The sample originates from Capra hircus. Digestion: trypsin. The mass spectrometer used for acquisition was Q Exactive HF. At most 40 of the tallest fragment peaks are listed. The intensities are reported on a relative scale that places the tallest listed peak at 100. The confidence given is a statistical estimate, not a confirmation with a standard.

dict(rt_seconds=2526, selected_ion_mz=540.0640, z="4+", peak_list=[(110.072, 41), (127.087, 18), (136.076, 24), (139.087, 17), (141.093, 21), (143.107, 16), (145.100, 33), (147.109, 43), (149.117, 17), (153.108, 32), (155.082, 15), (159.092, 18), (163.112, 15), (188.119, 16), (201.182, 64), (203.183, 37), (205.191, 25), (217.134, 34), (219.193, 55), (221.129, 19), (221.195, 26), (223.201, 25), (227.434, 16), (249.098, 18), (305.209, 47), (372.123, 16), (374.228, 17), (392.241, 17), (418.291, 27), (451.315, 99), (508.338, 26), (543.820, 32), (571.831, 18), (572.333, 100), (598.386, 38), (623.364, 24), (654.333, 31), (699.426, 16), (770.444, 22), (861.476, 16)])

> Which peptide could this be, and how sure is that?
[iTRAQ8plex]-SFDK[iTRAQ8plex]GPFATFK[iTRAQ8plex], 0.99

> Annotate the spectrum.
305.209 [intact tag]; 392.241 [b1+]; 451.315 [y1+]; 543.820 [b4++]; 572.333 [b5++]; 598.386 [y2+]; 654.333 [b3+]; 699.426 [y3+]